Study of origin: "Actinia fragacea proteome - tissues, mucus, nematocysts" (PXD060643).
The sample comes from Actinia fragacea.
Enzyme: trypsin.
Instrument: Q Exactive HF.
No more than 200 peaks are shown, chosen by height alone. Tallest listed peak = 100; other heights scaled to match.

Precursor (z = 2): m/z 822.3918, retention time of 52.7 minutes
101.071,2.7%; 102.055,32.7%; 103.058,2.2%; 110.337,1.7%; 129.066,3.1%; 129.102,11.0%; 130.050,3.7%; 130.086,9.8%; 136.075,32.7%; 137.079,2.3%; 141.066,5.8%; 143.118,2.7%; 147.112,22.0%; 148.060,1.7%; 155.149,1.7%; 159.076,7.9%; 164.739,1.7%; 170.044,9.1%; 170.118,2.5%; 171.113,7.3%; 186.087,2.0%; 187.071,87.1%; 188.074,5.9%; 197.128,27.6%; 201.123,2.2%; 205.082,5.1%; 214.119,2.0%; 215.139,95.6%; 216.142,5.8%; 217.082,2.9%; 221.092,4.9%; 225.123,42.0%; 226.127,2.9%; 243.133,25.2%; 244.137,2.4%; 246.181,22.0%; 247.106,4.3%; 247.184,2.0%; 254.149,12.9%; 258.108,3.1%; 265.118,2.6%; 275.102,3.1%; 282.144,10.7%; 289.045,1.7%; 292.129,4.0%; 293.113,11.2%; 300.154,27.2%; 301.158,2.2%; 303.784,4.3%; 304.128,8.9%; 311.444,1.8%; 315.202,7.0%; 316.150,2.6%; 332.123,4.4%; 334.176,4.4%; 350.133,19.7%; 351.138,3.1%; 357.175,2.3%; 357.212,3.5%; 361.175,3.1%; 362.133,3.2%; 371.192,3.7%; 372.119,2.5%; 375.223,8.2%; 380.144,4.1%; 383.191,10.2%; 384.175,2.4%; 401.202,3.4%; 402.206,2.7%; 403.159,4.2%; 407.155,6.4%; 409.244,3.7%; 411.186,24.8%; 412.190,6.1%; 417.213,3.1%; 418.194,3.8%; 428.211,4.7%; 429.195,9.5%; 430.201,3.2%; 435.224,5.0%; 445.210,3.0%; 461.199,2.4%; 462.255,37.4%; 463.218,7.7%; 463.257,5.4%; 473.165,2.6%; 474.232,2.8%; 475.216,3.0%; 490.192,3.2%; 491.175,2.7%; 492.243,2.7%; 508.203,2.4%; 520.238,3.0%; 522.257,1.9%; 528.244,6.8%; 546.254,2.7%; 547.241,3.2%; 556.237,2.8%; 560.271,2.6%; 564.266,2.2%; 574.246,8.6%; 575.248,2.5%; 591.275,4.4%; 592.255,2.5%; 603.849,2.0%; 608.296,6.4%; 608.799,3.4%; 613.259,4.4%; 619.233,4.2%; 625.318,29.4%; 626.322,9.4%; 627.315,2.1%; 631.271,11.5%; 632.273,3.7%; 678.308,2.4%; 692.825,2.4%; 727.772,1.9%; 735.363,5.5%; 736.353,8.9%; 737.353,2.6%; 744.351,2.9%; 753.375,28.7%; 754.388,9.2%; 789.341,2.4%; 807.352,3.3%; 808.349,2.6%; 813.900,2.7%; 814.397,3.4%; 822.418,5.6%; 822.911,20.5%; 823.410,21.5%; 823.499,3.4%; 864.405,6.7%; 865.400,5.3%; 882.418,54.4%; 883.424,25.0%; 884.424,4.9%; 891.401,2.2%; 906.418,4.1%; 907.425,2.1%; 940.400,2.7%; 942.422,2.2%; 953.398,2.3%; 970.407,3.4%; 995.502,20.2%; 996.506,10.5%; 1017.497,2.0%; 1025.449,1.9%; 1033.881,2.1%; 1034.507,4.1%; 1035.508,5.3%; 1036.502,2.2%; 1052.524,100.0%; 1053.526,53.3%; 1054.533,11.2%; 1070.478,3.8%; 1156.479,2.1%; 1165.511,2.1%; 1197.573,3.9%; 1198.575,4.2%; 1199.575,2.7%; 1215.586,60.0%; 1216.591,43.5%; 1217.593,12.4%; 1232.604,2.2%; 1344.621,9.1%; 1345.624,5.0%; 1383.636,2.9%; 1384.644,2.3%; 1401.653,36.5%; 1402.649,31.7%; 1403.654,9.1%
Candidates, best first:
#1 ELGEYGLEQYSEVK: 99%
Molecular formula: C73H110N16O27
Precursor mass error: -2.2 ppm
Share of listed intensity explained: 80%
Cleavages seen: 12 of 13
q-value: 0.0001
Neutral mass: 1642.769 Da
Order not shown by the fragments: E1-L2
What each peak is:
immonium Q 101.071
a(1) 102.055
a(1) 13C 103.058
y(1)-H2O 129.102
y(1)-NH3 130.086
immonium Y 136.075
immonium Y 13C 137.079
internal LG-CO 143.118
y(1) 147.112
internal GE-CO 159.076
internal LG 171.113
internal GE 187.071
internal GE 13C 188.074
a(2) 215.139
a(2) 13C 216.142
internal SE 217.082
internal YG 221.092
b(2)-H2O 225.123
b(2)-H2O 13C 226.127
b(2) 243.133
b(2) 13C 244.137
y(2) 246.181
y(2) 13C 247.184
internal EQ 258.108
internal EY-CO 265.118
internal EY-H2O 275.102
b(3)-H2O 282.144
internal QY 292.129
internal EY 293.113
b(3) 300.154
b(3) 13C 301.158
internal SEV 316.150
internal GEY-H2O 332.123
internal YGL 334.176
internal GEY 350.133
internal GEY 13C 351.138
y(3)-H2O 357.212
internal YSE-H2O 362.133
internal LEQ 371.192
y(3) 375.223
internal YSE 380.144
a(4) 401.202
internal GEYG 407.155
b(4)-H2O 411.186
b(4)-H2O 13C 412.190
internal GLEQ 428.211
b(4) 429.195
b(4) 13C 430.201
y(4) 462.255
internal LGEY 463.218
y(4) 13C 463.257
internal EQYS 508.203
a(5) 564.266
b(5)-H2O 574.246
b(5)-H2O 13C 575.248
b(5) 592.255
y(10) 2+ 608.296
y(10) 2+ 13C 608.799
y(5) 625.318
y(5) 13C 626.322
b(6)-H2O 631.271
b(6)-H2O 13C 632.273
y(6)-H2O 735.363
y(6)-NH3 736.353
y(6)-NH3 13C 737.353
b(7)-H2O 744.351
y(6) 753.375
y(7)-H2O 864.405
y(7)-H2O 13C 865.400
y(7) 882.418
y(7) 13C 883.424
y(7) 13C2 884.424
b(8) 891.401
y(8) 995.502
y(8) 13C 996.506
y(9)-H2O 1034.507
y(9)-H2O 13C 1035.508
y(9) 1052.524
y(9) 13C 1053.526
y(9) 13C2 1054.533
b(10)-NH3 1165.511
y(10)-H2O 1197.573
y(10)-H2O 13C 1198.575
y(10)-H2O 13C2 1199.575
y(10) 1215.586
y(10) 13C 1216.591
y(10) 13C2 1217.593
y(11) 1344.621
y(11) 13C 1345.624
y(12)-H2O 1383.636
y(12)-H2O 13C 1384.644
y(12) 1401.653
y(12) 13C 1402.649
y(12) 13C2 1403.654